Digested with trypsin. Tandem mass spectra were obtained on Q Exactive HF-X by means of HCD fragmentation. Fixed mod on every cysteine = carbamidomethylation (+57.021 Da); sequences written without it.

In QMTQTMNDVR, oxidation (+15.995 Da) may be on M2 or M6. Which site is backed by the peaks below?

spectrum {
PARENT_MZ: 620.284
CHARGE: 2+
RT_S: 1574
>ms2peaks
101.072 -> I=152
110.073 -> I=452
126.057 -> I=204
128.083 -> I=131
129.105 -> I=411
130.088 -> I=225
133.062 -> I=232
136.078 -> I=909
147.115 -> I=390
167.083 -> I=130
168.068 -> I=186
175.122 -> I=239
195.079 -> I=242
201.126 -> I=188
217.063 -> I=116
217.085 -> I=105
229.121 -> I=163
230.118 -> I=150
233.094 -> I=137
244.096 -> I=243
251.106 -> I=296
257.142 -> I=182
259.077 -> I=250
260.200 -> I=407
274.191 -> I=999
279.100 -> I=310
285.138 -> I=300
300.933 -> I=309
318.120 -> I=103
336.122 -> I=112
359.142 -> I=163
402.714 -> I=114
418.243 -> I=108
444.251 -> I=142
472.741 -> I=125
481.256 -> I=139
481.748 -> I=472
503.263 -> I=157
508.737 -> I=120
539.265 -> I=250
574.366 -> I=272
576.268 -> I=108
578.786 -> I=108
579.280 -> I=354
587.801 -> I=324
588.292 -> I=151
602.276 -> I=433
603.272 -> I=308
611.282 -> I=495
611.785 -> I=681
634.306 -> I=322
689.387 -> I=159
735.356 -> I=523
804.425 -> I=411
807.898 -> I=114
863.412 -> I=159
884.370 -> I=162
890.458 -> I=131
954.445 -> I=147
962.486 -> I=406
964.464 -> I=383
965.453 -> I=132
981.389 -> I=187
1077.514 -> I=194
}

Assigned site M2: QM[Oxidation]TQTMNDVR. Placement on M2 fits y_5+ at 634.306, y_6+ at 735.356 and y_8+ at 964.464; placement on M6 does not.

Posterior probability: 0.99
What each peak is: 274.191 is y_2+ | 611.785 is parent-H2O++ isotope | 735.356 is y_6+ | 611.282 is parent-H2O++ | 964.464 is y_8+ | 634.306 is y_5+ | 259.077 is b_2-NH3+ | 175.122 is y_1+ | 359.142 is b_3-H2O+ | 863.412 is y_7+ | 503.263 is y_4+ | 101.072 is a_1+